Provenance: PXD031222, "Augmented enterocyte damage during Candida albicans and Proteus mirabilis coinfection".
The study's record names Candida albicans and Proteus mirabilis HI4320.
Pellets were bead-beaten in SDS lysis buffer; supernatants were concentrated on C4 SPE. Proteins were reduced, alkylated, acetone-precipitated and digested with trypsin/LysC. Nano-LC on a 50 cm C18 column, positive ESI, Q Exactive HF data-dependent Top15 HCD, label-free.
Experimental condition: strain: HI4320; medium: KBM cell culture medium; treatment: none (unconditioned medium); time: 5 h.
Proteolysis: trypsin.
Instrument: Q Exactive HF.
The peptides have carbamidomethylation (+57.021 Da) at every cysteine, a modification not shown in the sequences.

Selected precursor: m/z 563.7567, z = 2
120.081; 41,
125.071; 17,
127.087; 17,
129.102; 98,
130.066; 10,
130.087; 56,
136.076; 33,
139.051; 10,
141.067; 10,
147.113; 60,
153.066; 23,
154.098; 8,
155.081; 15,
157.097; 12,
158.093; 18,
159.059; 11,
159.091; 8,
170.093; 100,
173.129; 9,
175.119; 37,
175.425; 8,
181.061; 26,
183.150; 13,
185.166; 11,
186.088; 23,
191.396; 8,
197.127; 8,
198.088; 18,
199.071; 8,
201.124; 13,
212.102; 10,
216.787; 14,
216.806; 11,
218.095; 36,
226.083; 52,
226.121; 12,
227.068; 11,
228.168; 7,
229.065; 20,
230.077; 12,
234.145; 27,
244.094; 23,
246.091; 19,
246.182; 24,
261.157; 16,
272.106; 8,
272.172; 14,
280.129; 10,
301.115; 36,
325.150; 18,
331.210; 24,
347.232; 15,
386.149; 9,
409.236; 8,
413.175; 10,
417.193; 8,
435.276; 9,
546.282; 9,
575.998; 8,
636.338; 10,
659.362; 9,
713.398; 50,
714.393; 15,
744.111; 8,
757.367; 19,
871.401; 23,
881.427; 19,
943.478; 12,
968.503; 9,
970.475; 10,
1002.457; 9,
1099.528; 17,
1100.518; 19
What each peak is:
mz,ion
129.102,y1-H2O
130.087,y1-NH3
147.113,y1
218.095,a2
229.065,b2-NH3
234.145,y2
246.091,b2
347.232,y3
636.338,y6
881.427,y9
What it could be:
* NMGGMASMLSK	99%
Modified residues: none
Chemical formula: C44H79N13O15S3
Error: +0.7 ppm
Cleavages seen: 5 of 10
Neutral mass: 1125.499 Da
Order not fixed by the main ion series: N1-M2, G3-M5, A6-M8